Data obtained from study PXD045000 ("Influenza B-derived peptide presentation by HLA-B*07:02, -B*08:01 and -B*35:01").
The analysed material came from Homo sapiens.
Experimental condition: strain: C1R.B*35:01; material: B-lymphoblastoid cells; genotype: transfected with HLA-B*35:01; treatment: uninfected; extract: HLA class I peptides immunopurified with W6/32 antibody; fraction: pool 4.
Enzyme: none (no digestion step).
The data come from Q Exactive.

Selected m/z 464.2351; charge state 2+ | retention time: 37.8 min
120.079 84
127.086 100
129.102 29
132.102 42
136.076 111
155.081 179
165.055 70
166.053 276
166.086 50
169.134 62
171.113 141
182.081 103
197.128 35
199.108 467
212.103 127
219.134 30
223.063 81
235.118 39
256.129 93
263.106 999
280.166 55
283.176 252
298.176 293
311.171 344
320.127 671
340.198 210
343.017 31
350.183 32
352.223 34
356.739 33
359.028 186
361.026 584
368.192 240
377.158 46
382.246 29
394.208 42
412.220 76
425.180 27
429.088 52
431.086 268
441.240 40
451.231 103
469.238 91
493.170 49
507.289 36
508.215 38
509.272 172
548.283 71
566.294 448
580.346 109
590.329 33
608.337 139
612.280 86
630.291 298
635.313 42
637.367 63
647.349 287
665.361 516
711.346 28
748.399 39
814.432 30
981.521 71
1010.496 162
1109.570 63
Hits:
1) TPVPGGVGPM[Oxidation] (confidence 0.99)
Formula: C40H66N10O13S | Monoisotopic mass: 926.4532 Da
Peak assignments: 127.086 [internal PG-CO] | 155.081 [internal PG] | 166.053 [y1] | 169.134 [internal PV-CO] | 171.113 [a2] | 197.128 [internal PV] | 199.108 [b2] | 212.103 [internal PGG] | 256.129 [y3-CH4SO] | 263.106 [y2] | 280.166 [b3-H2O] | 298.176 [b3] | 311.171 [internal VPGG] | 320.127 [y3] | 368.192 [internal PGGVG] | 412.220 [y5-CH4SO] | 469.238 [y6-CH4SO] | 507.289 [internal PVPGGV] | 509.272 [b6] | 566.294 [y7-CH4SO] | 580.346 [a7] | 590.329 [b7-H2O] | 608.337 [b7] | 630.291 [y7] | 637.367 [a8] | 647.349 [b8-H2O] | 665.361 [b8]